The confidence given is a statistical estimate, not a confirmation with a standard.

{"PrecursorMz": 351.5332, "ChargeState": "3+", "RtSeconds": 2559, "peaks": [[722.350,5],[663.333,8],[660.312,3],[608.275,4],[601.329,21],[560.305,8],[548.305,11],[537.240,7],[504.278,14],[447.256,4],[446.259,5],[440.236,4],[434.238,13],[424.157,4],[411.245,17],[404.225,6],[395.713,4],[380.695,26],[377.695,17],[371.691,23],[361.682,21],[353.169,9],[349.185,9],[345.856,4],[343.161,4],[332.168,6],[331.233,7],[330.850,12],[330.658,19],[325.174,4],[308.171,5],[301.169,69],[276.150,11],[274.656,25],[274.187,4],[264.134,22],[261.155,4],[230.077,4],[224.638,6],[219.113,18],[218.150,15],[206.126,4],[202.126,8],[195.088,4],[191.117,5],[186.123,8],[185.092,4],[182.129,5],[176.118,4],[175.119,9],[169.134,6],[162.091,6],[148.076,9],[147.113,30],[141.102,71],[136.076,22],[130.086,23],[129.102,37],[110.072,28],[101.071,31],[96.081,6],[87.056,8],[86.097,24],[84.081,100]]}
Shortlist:
1) (+57.02)-KLGHNDLAK (50%)
2) K(+57.02)LGHNDLAK (40%)
These differ only in where the modification sits.
Peaks accounted for, assuming the first: immonium K-17 84.081, b2-18(2+) 141.102, y1-18 129.102, y1 147.113, immonium H 110.072, immonium L/I 86.097, y1-17 130.086, b6(2+) 361.682, y7(2+) 377.695, y2 218.150, y8(2+) 434.238, b6-17(2+) 353.169, y6(2+) 349.185, immonium N 87.056, b1 186.123, y5 560.305, y3 331.233, y4 446.259, b6 722.350, internal-LGH 308.171, p-17(3+) 345.856, internal-GHND 424.157, internal-NDL 343.161

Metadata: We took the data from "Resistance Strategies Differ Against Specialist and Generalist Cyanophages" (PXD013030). Sample conditions: organism: Synechococcus; treatment: cyanophage infection. The digesting enzyme was trypsin. Fragment spectra were generated by HCD and measured on Q Exactive.